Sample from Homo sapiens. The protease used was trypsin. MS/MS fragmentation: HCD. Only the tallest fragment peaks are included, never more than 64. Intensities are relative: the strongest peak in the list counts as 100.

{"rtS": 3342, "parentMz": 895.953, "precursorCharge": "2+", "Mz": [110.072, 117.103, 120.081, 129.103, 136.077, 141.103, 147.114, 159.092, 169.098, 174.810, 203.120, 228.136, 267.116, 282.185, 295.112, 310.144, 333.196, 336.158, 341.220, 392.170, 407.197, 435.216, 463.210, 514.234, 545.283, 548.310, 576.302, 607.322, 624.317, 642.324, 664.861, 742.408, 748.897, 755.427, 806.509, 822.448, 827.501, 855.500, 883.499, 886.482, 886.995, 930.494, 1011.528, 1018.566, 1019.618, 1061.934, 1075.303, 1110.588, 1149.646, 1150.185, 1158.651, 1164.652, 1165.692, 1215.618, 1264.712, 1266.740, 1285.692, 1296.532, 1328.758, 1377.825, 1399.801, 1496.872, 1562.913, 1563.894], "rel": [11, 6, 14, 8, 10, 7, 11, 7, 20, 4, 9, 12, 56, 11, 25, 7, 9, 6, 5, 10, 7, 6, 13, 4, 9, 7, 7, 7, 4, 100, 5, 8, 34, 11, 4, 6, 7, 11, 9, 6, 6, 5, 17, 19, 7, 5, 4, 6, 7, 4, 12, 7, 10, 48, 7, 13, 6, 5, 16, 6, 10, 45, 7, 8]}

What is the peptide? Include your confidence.
M[+15.9949]FPALGFGAQLPPDWK
Probability: 99%

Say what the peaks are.
immonium F	120.081
y1-H2O+	129.103
int(PA-CO)	141.103
y1+	147.114
immonium W	159.092
int(PA)	169.098
a2+	267.116
int(PAL)	282.185
b2+	295.112
int(PPD)	310.144
y2+	333.196
b3+	392.170
b4+	463.210
y4+	545.283
y5-H2O+	624.317
y5+	642.324
y12++	664.861
y14++	748.897
y6+	755.427
y15++	822.448
y9+	1011.528
y11+	1215.618